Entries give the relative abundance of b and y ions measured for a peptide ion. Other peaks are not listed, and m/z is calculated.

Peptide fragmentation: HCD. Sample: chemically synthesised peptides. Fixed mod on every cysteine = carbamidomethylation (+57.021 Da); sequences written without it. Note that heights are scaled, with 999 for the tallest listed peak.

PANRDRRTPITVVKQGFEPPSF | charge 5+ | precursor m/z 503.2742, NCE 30
166.086 999 y1
253.118 60 y2
350.171 30 y3
393.223 20 b10+++
426.906 70 b11+++
433.739 10 b7++
439.241 20 b4
447.224 20 y4
459.928 120 b12+++
492.951 230 b13+++
535.650 80 b14+++
554.268 110 b5
578.336 60 b15+++
589.331 20 b10++
597.343 20 b16+++
646.366 90 b17+++
668.351 30 y12++
689.389 759 b12++
721.731 90 b19+++
738.923 80 b13++
802.971 30 b14++

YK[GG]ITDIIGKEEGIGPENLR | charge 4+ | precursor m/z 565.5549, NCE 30
136.074 120 Y immonium
175.119 110 y1
288.203 50 y2
314.674 999 y5++
343.185 599 y6++
368.187 20 b5++
402.246 290 y3
406.208 120 b2
519.293 150 b3
531.289 500 y4
620.340 50 b4
621.328 60 y11++
628.341 729 y5
638.351 60 b10++
649.839 370 y12++
685.363 929 y6
699.383 50 y18+++
702.872 50 b11++
706.381 220 y13++
731.383 699 b12++
735.367 330 b5
787.925 70 b13++
798.447 70 y7
816.436 90 b14++
820.436 40 y15++
848.451 430 b6
855.468 90 y8
961.535 220 b7
984.511 50 y9
1018.557 40 b8
1113.553 50 y10

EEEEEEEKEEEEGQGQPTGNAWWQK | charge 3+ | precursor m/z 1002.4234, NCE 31
147.113 90 y1
259.092 480 b2
275.171 110 y2
388.135 220 b3
461.251 300 y3
517.178 100 b4
544.270 270 y9++
646.220 60 b5
647.330 200 y4
718.367 100 y5
774.789 20 b12++
775.263 60 b6
803.300 20 b13++
832.410 50 y6
867.329 30 b14++
889.432 190 y7
895.840 30 b15++
904.305 60 b7
990.479 130 y8
1032.400 50 b8
1051.482 10 y18++
1087.532 999 y9
1144.452 60 b20++
1161.443 80 b9
1215.591 10 y10
1272.612 110 y11
1290.486 60 b10
1419.528 40 b11
1457.692 20 y13
1548.571 40 b12
1605.592 10 b13

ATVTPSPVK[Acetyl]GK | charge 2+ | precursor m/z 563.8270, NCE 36
147.113 50 y1
173.092 230 b2
204.134 60 y2
272.160 70 b3
285.684 90 y5++
373.208 160 b4
374.240 380 y3
377.727 170 y7++
428.250 20 y8++
473.308 60 y4
570.361 829 y5
657.393 230 y6
754.446 999 y7
855.493 290 y8
954.562 60 y9

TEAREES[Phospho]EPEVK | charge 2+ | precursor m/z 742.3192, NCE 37
147.113 959 y1
231.098 220 b2
246.181 999 y2
375.224 90 y3
472.277 679 y4
587.278 110 b5
716.321 180 b6
897.360 110 y7

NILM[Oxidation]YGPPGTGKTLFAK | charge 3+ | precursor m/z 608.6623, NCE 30
147.113 420 y1
183.113 190 y3++
228.134 809 b2
341.218 230 b3
488.254 290 b4
558.824 999 y11++
587.335 509 y12++
668.867 519 y13++
708.339 220 b6
742.384 649 y14++
764.466 300 y7
798.926 859 y15++
803.919 140 b15++
922.536 290 y9
1019.588 779 y10
1116.641 450 y11
1173.663 320 y12
1336.726 140 y13

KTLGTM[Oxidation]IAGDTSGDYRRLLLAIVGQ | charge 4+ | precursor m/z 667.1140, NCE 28
147.076 529 y1
204.098 367 y2
303.166 88 y3
324.673 88 b6++
416.733 59 b8++
501.303 44 b5
648.339 250 b6
651.406 59 y11++
750.735 176 b21+++
761.423 176 b7
780.946 59 y14++
788.430 735 b22+++
821.453 999 b23+++
831.470 147 y15++
832.460 73 b8
840.460 793 b24+++
846.451 88 y24+++
888.984 118 y16++
889.481 73 b9
917.495 676 y17++
953.013 220 y18++
1009.555 59 y19++